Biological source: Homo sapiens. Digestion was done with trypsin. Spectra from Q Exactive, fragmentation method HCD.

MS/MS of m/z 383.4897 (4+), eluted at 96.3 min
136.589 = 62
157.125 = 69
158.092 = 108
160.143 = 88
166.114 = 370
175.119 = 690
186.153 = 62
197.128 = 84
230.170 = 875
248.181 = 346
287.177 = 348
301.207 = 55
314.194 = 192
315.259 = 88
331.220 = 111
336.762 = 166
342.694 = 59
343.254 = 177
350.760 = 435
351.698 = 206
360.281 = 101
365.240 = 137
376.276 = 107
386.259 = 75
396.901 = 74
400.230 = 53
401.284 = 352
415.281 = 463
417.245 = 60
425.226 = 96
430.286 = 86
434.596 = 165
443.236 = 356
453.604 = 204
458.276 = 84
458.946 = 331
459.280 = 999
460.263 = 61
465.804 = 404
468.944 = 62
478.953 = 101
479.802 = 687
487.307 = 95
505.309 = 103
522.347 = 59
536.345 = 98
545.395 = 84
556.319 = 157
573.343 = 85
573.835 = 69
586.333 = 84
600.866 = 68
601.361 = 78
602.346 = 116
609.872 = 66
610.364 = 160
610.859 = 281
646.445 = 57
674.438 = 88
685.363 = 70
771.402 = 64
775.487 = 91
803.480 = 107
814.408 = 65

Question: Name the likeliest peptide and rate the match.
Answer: [TMT6plex]-LK[TMT6plex]EEIERR [99%]

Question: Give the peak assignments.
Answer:
y1: 175.119
y2: 331.220
y2(2+): 166.114
y3: 460.263
y4: 573.343
y4(2+): 287.177
y5(2+): 351.698
y7(3+): 396.901
b1: 343.254
b2(2+): 350.760
b3(2+): 415.281
b4(2+): 479.802
b5(2+): 536.345
b6(2+): 600.866
y1-NH3: 158.092
y2-NH3: 314.194
y3-NH3: 443.236
y4-NH3: 556.319
y5-NH3: 685.363
y5-H2O(2+): 342.694
y6-NH3: 814.408
y7-NH3(2+): 586.333
a1: 315.259
internal-K[TMT6plex]E: 487.307
cleaved tag: 230.170

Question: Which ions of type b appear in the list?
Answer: b1, b2, b3, b4, b5 and b6.